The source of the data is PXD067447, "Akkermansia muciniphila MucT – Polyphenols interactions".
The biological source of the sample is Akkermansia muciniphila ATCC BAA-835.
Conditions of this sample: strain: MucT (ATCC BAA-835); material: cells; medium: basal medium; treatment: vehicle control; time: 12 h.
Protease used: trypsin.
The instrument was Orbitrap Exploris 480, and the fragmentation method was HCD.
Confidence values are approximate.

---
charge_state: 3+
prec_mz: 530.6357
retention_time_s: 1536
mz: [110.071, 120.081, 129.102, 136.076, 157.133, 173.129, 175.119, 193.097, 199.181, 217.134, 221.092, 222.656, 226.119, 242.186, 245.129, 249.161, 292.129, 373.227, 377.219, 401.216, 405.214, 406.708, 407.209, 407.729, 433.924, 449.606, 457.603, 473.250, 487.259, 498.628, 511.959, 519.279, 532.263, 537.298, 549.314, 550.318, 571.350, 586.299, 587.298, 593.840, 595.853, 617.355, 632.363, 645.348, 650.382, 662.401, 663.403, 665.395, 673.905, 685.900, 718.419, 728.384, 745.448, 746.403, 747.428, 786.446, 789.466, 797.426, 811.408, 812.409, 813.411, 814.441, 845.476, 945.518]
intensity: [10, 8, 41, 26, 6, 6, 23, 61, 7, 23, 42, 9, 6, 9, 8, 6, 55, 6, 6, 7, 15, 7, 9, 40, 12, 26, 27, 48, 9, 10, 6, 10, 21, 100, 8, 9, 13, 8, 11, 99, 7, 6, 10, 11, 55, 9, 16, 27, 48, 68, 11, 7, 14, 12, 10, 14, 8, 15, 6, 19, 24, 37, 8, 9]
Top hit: RFGNGLTVLIKEDK
ID confidence: fairly confident, 90%
Alternative assignments: none found
PTMs: none; Molecular formula: C71H120N20O21; Monoisotopic mass: 1588.8937 Da; Precursor error: -5.3 ppm; Intensity explained: 11%; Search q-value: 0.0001; Protein: Peptidase M16 domain protein (Amuc_1312, B2URQ1); Measured neutral mass: 1588.885 Da; Stretches of unproven order: R1-G5, K11-K14
Marked peaks:
m/z 120.081: imm. F
m/z 129.102: y1-18
m/z 373.227: y6(2+)
m/z 519.279: y4
m/z 532.263: b5
m/z 617.355: a6
m/z 632.363: y5
m/z 645.348: b6
m/z 728.384: b7-18
m/z 745.448: y6
m/z 746.403: b7
Looks chimeric with: IAHLNLLPQGQPER [z=3] - y1 175.119, y3 401.216, b5 549.314, y5 586.299, b6 662.401, y7 811.408